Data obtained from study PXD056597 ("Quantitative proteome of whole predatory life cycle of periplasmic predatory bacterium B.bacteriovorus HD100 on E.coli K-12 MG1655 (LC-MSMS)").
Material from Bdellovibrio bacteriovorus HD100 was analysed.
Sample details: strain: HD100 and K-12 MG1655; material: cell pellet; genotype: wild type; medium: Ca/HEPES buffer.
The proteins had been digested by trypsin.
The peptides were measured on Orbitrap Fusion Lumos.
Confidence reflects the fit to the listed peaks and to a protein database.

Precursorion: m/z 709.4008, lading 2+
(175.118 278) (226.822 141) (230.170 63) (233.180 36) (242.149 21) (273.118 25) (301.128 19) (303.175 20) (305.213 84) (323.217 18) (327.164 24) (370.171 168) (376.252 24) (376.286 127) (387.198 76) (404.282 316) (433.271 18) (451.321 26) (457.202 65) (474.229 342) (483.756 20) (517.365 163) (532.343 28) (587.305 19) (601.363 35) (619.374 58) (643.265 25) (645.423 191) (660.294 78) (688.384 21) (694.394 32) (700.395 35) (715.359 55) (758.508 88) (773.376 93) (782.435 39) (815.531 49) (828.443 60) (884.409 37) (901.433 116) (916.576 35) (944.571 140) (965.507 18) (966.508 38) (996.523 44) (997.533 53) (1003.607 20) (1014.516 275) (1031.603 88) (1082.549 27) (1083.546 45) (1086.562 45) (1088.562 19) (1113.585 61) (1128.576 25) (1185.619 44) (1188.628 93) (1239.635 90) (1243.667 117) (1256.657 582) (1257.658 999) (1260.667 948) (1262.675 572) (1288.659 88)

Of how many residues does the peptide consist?
10 residues long.

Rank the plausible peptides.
{"(+304.21)-VIQLGESPDR": "confident, 99%"}

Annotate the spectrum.
175.12: y1, 387.20: y3, 474.23: y4, 660.29: y6, 773.38: y7, 901.43: y8, 1014.52: y9, 404.28: b1, 517.37: b2, 645.42: b3, 758.51: b4, 815.53: b5, 944.57: b6, 1031.60: b7, 273.12: y2-NH3, 370.17: y3-NH3, 457.20: y4-NH3, 643.27: y6-NH3, 884.41: y8-NH3, 376.29: a1, 916.58: a6, 1003.61: a7, 700.40: prec-H2O++, 305.21: cleaved tag
Probable co-eluting peptide: (+304.21)-AGVSYVDYHIQFHQR, charge 3, m/z 708.70; its peaks: 303.18: y2, 433.27: b2, 532.34: b3, 587.31: y4, 619.37: b4, 715.36: y5, 782.44: b5, 828.44: y6, 965.51: y7, 996.52: b7